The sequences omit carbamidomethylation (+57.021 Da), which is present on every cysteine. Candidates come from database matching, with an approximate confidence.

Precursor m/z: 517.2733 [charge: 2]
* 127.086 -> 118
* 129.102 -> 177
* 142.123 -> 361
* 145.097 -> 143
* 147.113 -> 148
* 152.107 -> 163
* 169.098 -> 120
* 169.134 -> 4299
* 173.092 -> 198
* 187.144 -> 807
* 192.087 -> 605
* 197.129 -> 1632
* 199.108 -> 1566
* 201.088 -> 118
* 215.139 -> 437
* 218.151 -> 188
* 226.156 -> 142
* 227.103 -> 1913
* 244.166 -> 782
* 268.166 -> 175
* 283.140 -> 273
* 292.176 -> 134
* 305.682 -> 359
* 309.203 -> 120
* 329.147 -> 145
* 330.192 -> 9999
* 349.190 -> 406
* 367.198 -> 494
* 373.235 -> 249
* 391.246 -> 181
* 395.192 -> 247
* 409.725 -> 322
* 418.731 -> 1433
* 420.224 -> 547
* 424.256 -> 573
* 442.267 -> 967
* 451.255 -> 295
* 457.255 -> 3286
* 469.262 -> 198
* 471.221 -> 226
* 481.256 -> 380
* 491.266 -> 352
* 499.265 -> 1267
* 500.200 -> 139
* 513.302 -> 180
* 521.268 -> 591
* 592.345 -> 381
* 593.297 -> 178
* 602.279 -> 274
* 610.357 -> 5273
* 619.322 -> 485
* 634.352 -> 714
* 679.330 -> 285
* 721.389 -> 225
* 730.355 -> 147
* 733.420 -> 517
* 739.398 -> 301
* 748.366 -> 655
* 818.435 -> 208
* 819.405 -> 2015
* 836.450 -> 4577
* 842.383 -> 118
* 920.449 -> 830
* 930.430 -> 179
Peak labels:
| m/z | ion |
|---|---|
| 147.113 | y1 +K |
| 218.151 | y2 +A |
| 349.190 | y3 +M |
| 420.224 | y4 +A |
| 491.266 | y5 +A |
| 619.322 | y6 +Q |
| 748.366 | y7 +E |
| 819.405 | y8 +A |
| 920.449 | y9 +T |
| 215.139 | b2 +LT |
| 129.102 | y1-H2O |
| 730.355 | y7-H2O |
| 197.129 | b2-H2O |
| 268.166 | b3-H2O |
| 187.144 | a2 |
Likeliest peptide: LTAEQAAMAK, 99%
Modifications: none
Mass error: +4.5 ppm
Intensity explained: 16%
Cleavages seen: 9 of 9
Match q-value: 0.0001
Source protein: Probable acyl-CoA dehydrogenase FadE20 (fadE20, O33229)
Location: 318-327

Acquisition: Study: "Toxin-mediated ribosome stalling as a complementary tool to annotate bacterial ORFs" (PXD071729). The sample is from Mycobacterium tuberculosis H37Rv. Digestion enzyme: trypsin. What were the spectra measured on? Orbitrap Eclipse.